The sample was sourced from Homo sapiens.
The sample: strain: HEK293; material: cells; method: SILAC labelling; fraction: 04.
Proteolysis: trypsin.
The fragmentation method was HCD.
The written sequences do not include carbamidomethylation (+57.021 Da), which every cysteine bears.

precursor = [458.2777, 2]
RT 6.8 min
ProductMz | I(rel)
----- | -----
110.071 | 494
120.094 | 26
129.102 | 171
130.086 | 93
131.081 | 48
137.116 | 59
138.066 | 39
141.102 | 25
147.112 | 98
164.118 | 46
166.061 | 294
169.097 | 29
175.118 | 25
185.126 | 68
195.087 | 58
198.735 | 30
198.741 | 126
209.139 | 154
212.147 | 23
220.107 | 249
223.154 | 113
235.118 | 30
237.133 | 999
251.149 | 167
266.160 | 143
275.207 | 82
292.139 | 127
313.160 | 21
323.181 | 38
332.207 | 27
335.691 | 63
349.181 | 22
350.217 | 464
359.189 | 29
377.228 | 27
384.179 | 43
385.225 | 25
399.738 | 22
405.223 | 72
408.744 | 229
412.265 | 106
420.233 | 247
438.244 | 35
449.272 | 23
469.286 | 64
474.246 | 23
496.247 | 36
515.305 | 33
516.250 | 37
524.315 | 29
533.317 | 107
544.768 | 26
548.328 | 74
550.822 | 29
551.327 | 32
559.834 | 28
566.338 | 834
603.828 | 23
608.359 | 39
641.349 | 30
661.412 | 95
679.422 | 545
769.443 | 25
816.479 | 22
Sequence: VHLPGHKK (0.99)
Calculated monoisotopic mass: 914.5450 Da; Cleavages seen: 7 of 7; Residues the ladder does not order: none
Ion assignments: [(110.07, "immonium H"), (129.10, "y1-H2O"), (130.09, "y1-NH3"), (147.11, "y1"), (195.09, "GH internal"), (209.14, "a2"), (223.15, "HL-CO internal"), (237.13, "b2"), (251.15, "HL internal"), (266.16, "HK internal"), (275.21, "y2"), (292.14, "PGH internal"), (323.18, "GHK internal"), (332.21, "b3-H2O"), (350.22, "b3"), (385.23, "b7++"), (405.22, "HLPG internal"), (408.74, "y7++"), (412.27, "y3"), (420.23, "PGHK internal"), (449.27, "p-H2O++"), (469.29, "y4"), (566.34, "y5"), (641.35, "b6"), (679.42, "y6"), (769.44, "b7"), (816.48, "y7")]